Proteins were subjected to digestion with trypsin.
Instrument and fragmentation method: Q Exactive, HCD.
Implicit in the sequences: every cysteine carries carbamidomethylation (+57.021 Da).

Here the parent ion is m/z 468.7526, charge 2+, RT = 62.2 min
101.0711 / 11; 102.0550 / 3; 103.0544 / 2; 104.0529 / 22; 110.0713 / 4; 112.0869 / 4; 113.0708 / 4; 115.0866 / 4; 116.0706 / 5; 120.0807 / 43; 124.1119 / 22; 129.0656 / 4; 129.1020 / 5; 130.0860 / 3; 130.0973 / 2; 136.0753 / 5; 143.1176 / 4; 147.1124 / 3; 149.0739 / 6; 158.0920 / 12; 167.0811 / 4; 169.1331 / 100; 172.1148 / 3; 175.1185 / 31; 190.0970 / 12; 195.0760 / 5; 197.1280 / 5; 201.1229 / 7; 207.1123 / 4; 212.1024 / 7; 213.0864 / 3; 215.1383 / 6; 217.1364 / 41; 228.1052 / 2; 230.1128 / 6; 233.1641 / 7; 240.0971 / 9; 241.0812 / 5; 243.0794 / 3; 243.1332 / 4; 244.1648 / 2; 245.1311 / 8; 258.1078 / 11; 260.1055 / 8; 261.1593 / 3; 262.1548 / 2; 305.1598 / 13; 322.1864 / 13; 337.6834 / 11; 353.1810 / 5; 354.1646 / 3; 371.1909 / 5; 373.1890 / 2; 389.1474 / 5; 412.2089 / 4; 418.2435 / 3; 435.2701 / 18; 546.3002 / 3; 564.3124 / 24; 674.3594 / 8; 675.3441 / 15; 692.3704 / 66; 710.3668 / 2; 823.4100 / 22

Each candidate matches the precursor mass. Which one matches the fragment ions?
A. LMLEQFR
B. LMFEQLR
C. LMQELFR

The answer is LMQELFR, option C. b and y ion matches: 6 for A, 5 for B and 9 for C.

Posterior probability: 99%
Labelled peaks: {"immonium Q": 101.0711, "immonium E": 102.0550, "immonium M": 104.0529, "immonium R-NH3": 112.0869, "immonium F": 120.0807, "y1-NH3": 158.0920, "y1": 175.1185, "internal EL-CO": 215.1383, "a2": 217.1364, "internal QE-CO": 230.1128, "internal LF-CO": 233.1641, "internal QE-H2O": 240.0971, "internal EL": 243.1332, "b2": 245.1311, "internal QE": 258.1078, "internal MQ": 260.1055, "internal LF": 261.1593, "y2-NH3": 305.1598, "y2": 322.1864, "y5-H2O++": 337.6834, "internal QEL-H2O": 353.1810, "internal QEL": 371.1909, "b3": 373.1890, "internal MQE": 389.1474, "y6++": 412.2089, "y3-NH3": 418.2435, "y3": 435.2701, "y4-H2O": 546.3002, "y4": 564.3124, "y5-H2O": 674.3594, "y5-NH3": 675.3441, "y5": 692.3704, "y6": 823.4100}